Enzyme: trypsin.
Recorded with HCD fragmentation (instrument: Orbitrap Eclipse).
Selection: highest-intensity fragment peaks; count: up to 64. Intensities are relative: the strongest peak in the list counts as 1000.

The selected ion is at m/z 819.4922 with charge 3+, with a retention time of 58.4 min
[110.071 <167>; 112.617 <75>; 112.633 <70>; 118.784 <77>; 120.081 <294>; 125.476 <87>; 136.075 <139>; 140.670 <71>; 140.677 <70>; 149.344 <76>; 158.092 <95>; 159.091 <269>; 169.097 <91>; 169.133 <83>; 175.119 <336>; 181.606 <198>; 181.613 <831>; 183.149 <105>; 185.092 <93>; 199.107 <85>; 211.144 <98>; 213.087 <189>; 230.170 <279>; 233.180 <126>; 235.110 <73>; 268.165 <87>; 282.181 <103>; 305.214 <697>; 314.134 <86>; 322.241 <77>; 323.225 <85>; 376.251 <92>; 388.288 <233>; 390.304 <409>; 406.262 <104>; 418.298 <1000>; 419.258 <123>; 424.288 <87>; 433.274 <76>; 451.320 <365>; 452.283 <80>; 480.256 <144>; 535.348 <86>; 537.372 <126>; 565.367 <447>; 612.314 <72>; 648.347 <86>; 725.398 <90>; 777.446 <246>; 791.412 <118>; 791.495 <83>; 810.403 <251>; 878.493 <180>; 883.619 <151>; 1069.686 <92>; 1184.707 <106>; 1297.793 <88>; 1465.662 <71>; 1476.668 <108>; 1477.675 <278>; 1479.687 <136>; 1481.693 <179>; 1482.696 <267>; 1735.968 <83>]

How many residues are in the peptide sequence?
Peptide length = 14 residues.

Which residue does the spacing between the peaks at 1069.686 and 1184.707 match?
It works out to 115.021, which fits aspartate (D) (residue mass 115.027).

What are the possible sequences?
- (+304.21)-LFPDTPLALDAN(+0.98)K(+304.21)K(+304.21) (strong)

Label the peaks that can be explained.
b1 418.298 | whole tag 305.214 | b2 565.367 | a1 390.304 | y1 451.320 | immonium F 120.081 | b4 777.446 | b5 878.493 | y2 883.619 | a2 537.372 | y5 1184.707 | internal PLA 282.181 | y4 1069.686 | y6 1297.793 | internal PDT 314.134 | y4 2+ 535.348

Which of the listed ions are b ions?
b1, b2, b4 and b5.

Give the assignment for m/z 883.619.
m/z: 883.619 | Ion: y2 | Description: the last 2 residues (KK), charge 1+

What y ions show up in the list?
y1, y2, y4, y5 and y6.

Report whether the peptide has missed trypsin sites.
n = 1; after K13.